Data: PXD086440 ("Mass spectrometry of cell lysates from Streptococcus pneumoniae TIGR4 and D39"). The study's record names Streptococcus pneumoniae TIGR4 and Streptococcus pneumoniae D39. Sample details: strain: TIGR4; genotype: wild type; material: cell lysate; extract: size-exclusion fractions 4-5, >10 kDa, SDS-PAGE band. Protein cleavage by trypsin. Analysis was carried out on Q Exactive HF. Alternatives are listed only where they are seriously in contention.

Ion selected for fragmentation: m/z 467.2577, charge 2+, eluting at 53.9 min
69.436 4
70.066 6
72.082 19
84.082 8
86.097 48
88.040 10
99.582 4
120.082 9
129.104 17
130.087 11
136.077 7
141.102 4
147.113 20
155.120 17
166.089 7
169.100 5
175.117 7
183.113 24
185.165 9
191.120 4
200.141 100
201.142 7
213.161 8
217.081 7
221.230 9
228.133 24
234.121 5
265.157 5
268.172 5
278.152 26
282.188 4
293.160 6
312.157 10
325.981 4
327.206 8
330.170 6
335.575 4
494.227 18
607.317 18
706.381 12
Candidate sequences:
1. NLVLSEMK: confident
Molecular formula: C40H72N10O13S
Monoisotopic mass: 932.5001 Da
Intensity explained: 64%
Bond coverage: 5 of 7
Taxon: Streptococcus pneumoniae
Observed mass: 932.501 Da
Order not shown by the fragments: N1-L2, S5-E6
What each peak is: 147.113 -> y1 | 278.152 -> y2 | 494.227 -> y4 | 607.317 -> y5 | 706.381 -> y6 | 228.133 -> b2 | 327.206 -> b3 | 130.087 -> y1-NH3 | 200.141 -> a2 | 185.165 -> LV-CO internal | 213.161 -> LV internal | 217.081 -> SE internal | 72.082 -> V immonium | 84.082 -> K-NH3 immonium | 86.097 -> L/I immonium